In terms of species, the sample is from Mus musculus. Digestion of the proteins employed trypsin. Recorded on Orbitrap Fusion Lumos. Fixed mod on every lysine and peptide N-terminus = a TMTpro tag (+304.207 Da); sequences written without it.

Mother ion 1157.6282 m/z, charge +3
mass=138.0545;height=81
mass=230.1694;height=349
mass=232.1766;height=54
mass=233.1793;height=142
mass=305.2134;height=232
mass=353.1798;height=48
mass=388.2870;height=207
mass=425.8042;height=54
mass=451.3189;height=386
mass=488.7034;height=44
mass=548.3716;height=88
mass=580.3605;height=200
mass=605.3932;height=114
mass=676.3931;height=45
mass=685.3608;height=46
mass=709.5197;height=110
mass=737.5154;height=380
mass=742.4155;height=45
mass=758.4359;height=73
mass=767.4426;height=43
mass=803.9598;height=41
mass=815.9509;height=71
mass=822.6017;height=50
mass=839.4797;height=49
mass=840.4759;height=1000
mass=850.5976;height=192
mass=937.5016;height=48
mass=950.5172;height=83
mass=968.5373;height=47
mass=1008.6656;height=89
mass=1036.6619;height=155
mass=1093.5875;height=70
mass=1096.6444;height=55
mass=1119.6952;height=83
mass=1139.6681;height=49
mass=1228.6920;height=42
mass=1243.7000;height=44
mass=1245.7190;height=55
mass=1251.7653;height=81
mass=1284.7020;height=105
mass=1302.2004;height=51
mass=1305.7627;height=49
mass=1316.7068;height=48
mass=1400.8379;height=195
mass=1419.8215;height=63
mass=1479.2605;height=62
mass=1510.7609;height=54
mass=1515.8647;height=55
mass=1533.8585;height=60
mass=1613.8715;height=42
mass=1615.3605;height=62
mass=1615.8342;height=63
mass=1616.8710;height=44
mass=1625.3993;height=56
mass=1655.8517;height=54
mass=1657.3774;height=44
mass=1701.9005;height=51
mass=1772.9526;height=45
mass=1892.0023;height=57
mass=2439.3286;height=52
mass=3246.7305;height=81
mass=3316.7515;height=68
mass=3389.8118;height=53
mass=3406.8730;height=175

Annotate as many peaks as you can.
305.2134	whole tag
425.8042	b2 2+
451.3189	y1
580.3605	y2
676.3931	b6-H2O 2+
709.5197	a1
737.5154	b1
742.4155	b7 2+
758.4359	y7 2+
815.9509	y8 2+
822.6017	a2
840.4759	y4
850.5976	b2
937.5016	y11 2+
950.5172	y5-H2O
968.5373	y5
1008.6656	a4
1036.6619	b4
1119.6952	b5-CH4SO
1400.8379	y6
1419.8215	b7-CH4SO
1515.8647	y7
1533.8585	b8-CH4SO
1613.8715	y8-NH3
1772.9526	y10
1892.0023	b12-CH4SO
2439.3286	b14-CH4SO

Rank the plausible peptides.
KLGEM(+15.99)WNNTAADDKQPYEK [almost certain]

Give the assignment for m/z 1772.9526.
You are looking at y10 at m/z 1772.9526, which corresponds to the last 10 residues (AADDKQPYEK), charge 1+.

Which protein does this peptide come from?
High mobility group protein B1 (Hmgb1, P63158), residues 128 to 146.

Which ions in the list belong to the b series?
b1, b2, b4 and b7.